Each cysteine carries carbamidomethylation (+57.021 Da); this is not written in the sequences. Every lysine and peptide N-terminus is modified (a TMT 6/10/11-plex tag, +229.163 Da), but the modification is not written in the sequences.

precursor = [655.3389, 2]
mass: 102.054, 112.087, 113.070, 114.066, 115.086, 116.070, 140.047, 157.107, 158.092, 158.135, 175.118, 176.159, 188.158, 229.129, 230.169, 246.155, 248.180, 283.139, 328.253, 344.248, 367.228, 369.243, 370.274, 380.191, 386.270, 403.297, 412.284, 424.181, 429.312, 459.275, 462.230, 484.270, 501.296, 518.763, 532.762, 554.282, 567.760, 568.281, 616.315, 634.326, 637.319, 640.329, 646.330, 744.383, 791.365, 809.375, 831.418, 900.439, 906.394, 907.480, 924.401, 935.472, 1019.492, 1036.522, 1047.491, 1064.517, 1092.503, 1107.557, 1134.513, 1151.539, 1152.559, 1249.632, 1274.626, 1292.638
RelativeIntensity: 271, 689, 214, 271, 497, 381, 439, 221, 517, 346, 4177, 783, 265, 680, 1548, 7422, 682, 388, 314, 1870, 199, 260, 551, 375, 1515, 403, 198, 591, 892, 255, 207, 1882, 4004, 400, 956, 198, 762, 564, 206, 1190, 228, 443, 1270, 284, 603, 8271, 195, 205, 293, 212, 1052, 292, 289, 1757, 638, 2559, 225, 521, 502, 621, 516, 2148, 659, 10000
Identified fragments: immonium E 102.054; immonium R-NH3 112.087; y1-H2O+ 157.107; y1-NH3+ 158.092; y1+ 175.118; y2-NH3+ 229.129; intact tag 230.169; y2+ 246.155; b1+ 386.270; y4+ 462.230; b2-NH3+ 484.270; b2+ 501.296; b7++ 532.762; b8++ 568.281; precursor-H2O++ 646.330; b4-NH3+ 744.383; y7-H2O+ 791.365; y7+ 809.375; b5-NH3+ 831.418; y8-H2O+ 906.394; a6+ 907.480; y8+ 924.401; b6+ 935.472; a7+ 1036.522; b7-NH3+ 1047.491; b7+ 1064.517
Best candidate: RDPYSSEAR
Match probability: 99%
Runners-up: -
Mods: only the fixed ones
Molecular formula: C52[13C]4H89N16[15N]O19
Explained intensity: 59%
Bonds covered: 6 of 8
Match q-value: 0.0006
Protein match: Vinculin (NEMVEDRAFT_v1g245872, A7SKI3)
Residues: 96-104
Protein's organism: Nematostella vectensis
Neutral mass: 1308.663 Da

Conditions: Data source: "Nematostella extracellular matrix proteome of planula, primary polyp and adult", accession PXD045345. Taxonomy: Nematostella vectensis. Conditions of this sample: material: decellularized mesoglea (extracellular matrix). Protein digestion was performed with trypsin. Instrument for these spectra: Q Exactive.